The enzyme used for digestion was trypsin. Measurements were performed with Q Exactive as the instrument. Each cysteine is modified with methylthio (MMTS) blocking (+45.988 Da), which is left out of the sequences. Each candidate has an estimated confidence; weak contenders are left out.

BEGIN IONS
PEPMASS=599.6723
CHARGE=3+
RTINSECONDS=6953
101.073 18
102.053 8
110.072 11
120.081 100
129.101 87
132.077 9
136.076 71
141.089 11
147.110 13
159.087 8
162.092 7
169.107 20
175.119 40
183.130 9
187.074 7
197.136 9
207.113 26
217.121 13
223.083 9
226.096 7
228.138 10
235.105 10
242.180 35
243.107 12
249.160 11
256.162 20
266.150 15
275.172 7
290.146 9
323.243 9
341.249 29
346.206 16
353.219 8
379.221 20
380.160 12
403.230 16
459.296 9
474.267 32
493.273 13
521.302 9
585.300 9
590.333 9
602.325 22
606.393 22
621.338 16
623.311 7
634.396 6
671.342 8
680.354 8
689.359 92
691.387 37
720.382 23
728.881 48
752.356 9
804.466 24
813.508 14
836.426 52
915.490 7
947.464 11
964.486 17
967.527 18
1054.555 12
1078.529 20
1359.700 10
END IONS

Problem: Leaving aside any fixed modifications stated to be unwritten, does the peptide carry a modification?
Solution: No, none.

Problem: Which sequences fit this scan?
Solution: LKVPPAINQFSQALDR - 0.99

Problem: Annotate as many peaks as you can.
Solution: y1 at 175.119; y2 at 290.146; y3 at 403.230; y4 at 474.267; y5 at 602.325; y6 at 689.359; y7 at 836.426; y8 at 964.486; y9 at 1078.529; y12 at 1359.700; y12^2 at 680.354; y13^2 at 728.881; b6 at 606.393; y5-NH3 at 585.300; y6-H2O at 671.342; y8-NH3 at 947.464; y11-NH3^2 at 623.311; b3-H2O at 323.243; int. NQ at 243.107; int. PPA at 266.150; int. PPAINQ at 621.338; immonium F at 120.081

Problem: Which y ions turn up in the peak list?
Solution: y1, y2, y3, y4, y5, y6, y7, y8, y9, y12 and y13.

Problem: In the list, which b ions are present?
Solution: b6.

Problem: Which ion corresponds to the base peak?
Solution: Assignment for m/z 120.081: immonium F, i.e. the immonium ion of phenylalanine.